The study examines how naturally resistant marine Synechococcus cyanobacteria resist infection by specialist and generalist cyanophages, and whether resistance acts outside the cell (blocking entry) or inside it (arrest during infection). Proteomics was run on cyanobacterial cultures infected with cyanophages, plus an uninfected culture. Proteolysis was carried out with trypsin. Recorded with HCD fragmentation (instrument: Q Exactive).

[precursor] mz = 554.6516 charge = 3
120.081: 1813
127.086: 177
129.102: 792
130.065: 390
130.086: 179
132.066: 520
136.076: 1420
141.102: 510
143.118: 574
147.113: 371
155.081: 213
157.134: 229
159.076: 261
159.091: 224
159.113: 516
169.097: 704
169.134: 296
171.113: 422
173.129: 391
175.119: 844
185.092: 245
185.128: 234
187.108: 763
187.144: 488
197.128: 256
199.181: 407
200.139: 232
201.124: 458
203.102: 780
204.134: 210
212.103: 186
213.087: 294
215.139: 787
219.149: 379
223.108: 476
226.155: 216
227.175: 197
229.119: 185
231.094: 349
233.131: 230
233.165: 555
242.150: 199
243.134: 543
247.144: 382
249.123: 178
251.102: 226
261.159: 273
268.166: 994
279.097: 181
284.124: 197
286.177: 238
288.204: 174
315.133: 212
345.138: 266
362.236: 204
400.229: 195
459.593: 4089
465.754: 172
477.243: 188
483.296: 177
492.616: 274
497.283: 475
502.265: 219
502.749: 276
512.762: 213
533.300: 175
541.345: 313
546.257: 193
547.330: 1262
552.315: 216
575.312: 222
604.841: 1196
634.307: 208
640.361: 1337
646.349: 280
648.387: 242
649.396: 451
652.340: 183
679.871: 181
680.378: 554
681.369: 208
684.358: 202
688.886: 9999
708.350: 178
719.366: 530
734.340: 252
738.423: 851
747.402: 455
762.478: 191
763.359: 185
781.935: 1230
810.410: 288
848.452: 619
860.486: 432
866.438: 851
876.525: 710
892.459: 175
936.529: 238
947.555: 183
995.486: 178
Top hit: VSVPADQIEPVRVPR
ID confidence: confident
Other candidates: none found
Modified residues: none
Molecular formula: C73H124N22O22
Matched intensity: 47%
Bond coverage: 10 of 14
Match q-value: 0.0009
Order not fixed by the main ion series: I8-E9, P10-R12, V13-P14
Fragment matches: 159.113 is a2; 169.097 is b2-18; 175.119 is y1; 187.108 is b2; 268.166 is b3-18; 284.124 is internal-PAD; 286.177 is b3; 362.236 is y6^2+; 459.593 is y12^3+; 483.296 is y8^2+; 492.616 is y13^3+; 547.330 is y9^2+; 604.841 is y10^2+; 640.361 is y11^2+; 646.349 is b12^2+; 680.378 is y12-17^2+; 688.886 is y12^2+; 738.423 is y13^2+; 781.935 is y14^2+